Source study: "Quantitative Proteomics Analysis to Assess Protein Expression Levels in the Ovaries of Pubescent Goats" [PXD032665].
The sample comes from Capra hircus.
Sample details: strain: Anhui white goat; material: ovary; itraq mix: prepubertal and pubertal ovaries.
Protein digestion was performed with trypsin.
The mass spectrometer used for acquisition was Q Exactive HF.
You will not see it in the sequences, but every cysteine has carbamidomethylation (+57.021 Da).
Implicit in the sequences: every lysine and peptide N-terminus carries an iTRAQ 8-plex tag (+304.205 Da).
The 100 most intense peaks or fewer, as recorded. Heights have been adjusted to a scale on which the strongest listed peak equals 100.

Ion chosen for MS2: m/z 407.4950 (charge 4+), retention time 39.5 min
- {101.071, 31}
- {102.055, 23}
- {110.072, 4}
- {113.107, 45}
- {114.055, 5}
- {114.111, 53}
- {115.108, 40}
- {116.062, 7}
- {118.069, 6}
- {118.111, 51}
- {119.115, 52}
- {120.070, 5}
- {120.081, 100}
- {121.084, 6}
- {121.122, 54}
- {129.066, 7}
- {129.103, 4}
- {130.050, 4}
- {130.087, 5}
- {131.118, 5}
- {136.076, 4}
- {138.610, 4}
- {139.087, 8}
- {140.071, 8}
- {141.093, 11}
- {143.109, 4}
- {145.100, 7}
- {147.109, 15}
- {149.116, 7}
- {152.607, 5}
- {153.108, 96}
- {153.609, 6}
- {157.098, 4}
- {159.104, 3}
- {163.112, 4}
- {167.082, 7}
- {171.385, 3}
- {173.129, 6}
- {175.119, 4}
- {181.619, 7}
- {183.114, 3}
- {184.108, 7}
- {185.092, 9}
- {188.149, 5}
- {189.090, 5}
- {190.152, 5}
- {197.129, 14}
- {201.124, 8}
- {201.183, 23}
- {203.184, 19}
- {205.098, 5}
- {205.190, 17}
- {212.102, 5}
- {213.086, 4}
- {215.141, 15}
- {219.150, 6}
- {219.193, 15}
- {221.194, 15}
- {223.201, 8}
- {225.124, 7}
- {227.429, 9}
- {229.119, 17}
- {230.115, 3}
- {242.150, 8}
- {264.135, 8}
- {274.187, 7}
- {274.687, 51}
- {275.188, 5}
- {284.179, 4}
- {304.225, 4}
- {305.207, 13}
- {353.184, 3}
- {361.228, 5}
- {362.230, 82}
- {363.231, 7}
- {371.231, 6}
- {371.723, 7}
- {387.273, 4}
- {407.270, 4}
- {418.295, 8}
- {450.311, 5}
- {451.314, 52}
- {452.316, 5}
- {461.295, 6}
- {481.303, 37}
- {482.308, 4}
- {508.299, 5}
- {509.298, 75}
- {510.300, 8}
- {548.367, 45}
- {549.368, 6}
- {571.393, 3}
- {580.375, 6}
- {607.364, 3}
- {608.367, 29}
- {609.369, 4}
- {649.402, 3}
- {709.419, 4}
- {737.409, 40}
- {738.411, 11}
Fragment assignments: 451.314 = y1, 548.367 = y2, 274.687 = y2²⁺, 362.230 = b1, 509.298 = b2, 608.367 = b3, 737.409 = b4, 481.303 = a2, 580.375 = a3, 709.419 = a4, 101.071 = imm. Q, 102.055 = imm. E, 113.107 = tag reporter, 114.111 = tag reporter, 115.108 = tag reporter, 118.111 = tag reporter, 119.115 = tag reporter, 121.122 = tag reporter, 275.188 = y2²⁺ 13C, 363.231 = b1 13C, 452.316 = y1 13C, 482.308 = a2 13C, 510.300 = b2 13C, 549.368 = y2 13C, 609.369 = b3 13C, 738.411 = b4 13C
Potential peptides:
#1 GFVEIQTPK, probability 0.99
Modifications: only the fixed ones; Formula: C61[13C]14H123N17[15N]2O20; Intensity explained: 54%; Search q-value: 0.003; Order not fixed by the main ion series: I5-T7